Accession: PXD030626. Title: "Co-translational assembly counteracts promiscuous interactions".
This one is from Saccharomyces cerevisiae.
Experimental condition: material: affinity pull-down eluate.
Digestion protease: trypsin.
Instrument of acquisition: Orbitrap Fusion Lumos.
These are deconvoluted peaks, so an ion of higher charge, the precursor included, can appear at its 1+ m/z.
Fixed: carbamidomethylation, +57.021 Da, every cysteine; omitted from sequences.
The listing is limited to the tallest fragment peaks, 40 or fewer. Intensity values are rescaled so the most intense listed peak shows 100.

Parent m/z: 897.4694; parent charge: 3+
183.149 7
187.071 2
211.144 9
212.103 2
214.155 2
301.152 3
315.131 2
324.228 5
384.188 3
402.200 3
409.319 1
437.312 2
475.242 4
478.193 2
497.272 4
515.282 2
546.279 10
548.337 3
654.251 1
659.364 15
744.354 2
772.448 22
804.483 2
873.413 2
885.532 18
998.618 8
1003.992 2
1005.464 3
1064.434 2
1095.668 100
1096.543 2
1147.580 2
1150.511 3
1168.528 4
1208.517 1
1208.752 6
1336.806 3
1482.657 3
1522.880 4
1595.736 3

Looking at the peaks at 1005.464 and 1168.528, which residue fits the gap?
The interval measures 163.064 and matches tyrosine (Y), residue mass 163.063.

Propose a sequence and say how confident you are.
TAQTINDFNYGEQLPLIILANWR - confident, 99%

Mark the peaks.
mz,ion
475.242,y3
546.279,y4
659.364,y5
772.448,y6
885.532,y7
998.618,y8
1095.668,y9
548.337,y9++
1208.752,y10
1336.806,y11
1522.880,y13
301.152,b3
402.200,b4
515.282,b5
744.354,b7
1005.464,b9
1168.528,b10
1482.657,b13
1595.736,b14
384.188,b4-H2O
497.272,b5-H2O
873.413,b8-H2O
1150.511,b10-H2O
1208.517,b11-NH3
183.149,internal-LP-CO
187.071,internal-GE
211.144,internal-LP
315.131,internal-GEQ
324.228,internal-LPL
437.312,internal-LPLI
478.193,internal-YGEQ

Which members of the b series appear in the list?
b3, b4, b5, b7, b9, b10, b13 and b14.

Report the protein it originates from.
Acetyl-CoA carboxylase, mitochondrial (HFA1, P32874), residues 1978 to 2000.

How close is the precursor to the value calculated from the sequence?
Error 0.0 ppm vs. calculated m/z 897.4694.

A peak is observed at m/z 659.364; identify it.
Identity of m/z 659.364: y5 - the last 5 residues (LANWR), charge 1+.